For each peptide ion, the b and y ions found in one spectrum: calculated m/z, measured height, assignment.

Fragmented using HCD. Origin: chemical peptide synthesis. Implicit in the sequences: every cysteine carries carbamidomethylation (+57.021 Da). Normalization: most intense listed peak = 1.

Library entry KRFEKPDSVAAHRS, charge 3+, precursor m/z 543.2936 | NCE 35
BEGIN PEAKS
106.050 | 0.13 [y1+]
262.151 | 0.03 [y2+]
271.146 | 0.07 [y5++]
285.203 | 0.03 [b2+]
345.208 | 0.10 [b5++]
364.196 | 0.07 [y7++]
393.735 | 0.10 [b6++]
399.210 | 0.17 [y3+]
451.248 | 0.40 [b7++]
470.247 | 0.57 [y4+]
494.764 | 0.23 [b8++]
541.284 | 1.00 [y5+]
544.298 | 0.33 [b9++]
561.314 | 0.13 [b4+]
579.817 | 0.13 [b10++]
615.336 | 0.03 [b11++]
640.353 | 0.20 [y6+]
689.409 | 0.30 [b5+]
727.385 | 0.30 [y7+]
842.411 | 0.13 [y8+]
901.489 | 0.03 [b7+]
939.464 | 0.07 [y9+]
END PEAKS

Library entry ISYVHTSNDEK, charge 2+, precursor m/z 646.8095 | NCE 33
BEGIN PEAKS
147.113 | 0.49 [y1+]
201.123 | 0.31 [b2+]
276.155 | 0.62 [y2+]
364.187 | 0.17 [b3+]
415.686 | 0.37 [y7++]
463.255 | 0.08 [b4+]
465.220 | 0.15 [y8++]
505.225 | 0.09 [y4+]
546.751 | 0.20 [y9++]
590.267 | 0.46 [y10++]
592.257 | 0.31 [y5+]
600.314 | 0.13 [b5+]
693.305 | 0.62 [y6+]
701.362 | 0.07 [b6+]
830.364 | 1.00 [y7+]
929.432 | 0.32 [y8+]
1017.464 | 0.26 [b9+]
1092.496 | 0.30 [y9+]
1146.506 | 0.08 [b10+]
1179.528 | 0.15 [y10+]
END PEAKS

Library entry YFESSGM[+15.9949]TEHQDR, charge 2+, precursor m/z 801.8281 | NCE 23
BEGIN PEAKS
175.119 | 0.31 [y1+]
290.146 | 0.08 [y2+]
311.139 | 0.43 [b2+]
418.204 | 0.22 [y3+]
440.182 | 0.25 [b3+]
527.214 | 0.15 [b4+]
538.725 | 0.08 [y9++]
555.263 | 0.30 [y4+]
582.241 | 0.50 [y10++]
646.762 | 1.00 [y11++]
684.306 | 0.15 [y5+]
720.296 | 0.37 [y12++]
785.354 | 0.16 [y6+]
932.389 | 0.11 [y7+]
989.411 | 0.39 [y8+]
1048.393 | 0.09 [b9+]
1076.443 | 0.34 [y9+]
1163.475 | 0.50 [y10+]
1185.452 | 0.11 [b10+]
1292.517 | 0.54 [y11+]
1313.510 | 0.09 [b11+]
1428.537 | 0.26 [b12+]
END PEAKS